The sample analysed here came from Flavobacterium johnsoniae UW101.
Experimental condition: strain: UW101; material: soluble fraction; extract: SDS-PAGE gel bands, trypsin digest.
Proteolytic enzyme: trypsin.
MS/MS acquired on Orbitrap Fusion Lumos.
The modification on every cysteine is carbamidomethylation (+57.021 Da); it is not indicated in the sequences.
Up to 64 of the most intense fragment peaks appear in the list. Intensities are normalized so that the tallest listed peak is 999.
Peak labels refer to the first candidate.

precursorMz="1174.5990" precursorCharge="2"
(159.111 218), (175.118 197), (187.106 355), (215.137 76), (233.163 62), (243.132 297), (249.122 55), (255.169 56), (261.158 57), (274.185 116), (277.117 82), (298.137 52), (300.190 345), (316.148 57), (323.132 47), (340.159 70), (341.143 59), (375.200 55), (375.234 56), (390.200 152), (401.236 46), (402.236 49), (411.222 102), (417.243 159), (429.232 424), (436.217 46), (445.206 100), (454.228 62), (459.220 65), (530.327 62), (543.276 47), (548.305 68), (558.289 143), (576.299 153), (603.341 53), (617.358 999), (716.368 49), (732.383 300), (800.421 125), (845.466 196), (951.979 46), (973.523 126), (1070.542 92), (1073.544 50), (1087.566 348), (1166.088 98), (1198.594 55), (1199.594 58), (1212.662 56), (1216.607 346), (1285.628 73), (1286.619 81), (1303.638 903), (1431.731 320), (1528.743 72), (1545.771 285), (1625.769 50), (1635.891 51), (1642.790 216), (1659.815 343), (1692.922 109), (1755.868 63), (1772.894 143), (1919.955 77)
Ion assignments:
175.12 y1
274.19 y2
417.24 y3
530.33 y4
617.36 y5
732.38 y6
845.47 y7
973.52 y8
1087.57 y9
1216.61 y10
1303.64 y11
1431.73 y12
716.37 y12²⁺
1545.77 y13
1659.82 y14
1772.89 y15
1919.96 y16
187.11 b2
300.19 b3
429.23 b4
576.30 b5
1070.54 y9-NH3
1198.59 y10-H2O
1285.63 y11-H2O
1286.62 y11-NH3
1528.74 y13-NH3
1642.79 y14-NH3
1755.87 y15-NH3
951.98 y16-NH3²⁺
411.22 b4-H2O
558.29 b5-H2O
159.11 a2
401.24 a4
548.31 a5
1166.09 precursor-NH3²⁺
215.14 int. IE-CO
233.16 int. FL-CO
243.13 int. IE
249.12 int. EF-CO
261.16 int. FL
277.12 int. EF
298.14 int. IDS-H2O
316.15 int. IDS
375.20 int. FLN
390.20 int. IEF
1199.59 y10-H2O iso1
Proposed peptide: SVIEFLNNKSENQIDSLE[+14.0157]VR, 0.90
Chemical formula: C101H166N28O36; Theoretical neutral mass: 2347.2020 Da; Bonds covered: 18 of 19; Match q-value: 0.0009; Protein match: Glucosamine-6-phosphate deaminase (nagB, A5FB65); Location: 463-482; Species: Flavobacterium johnsoniae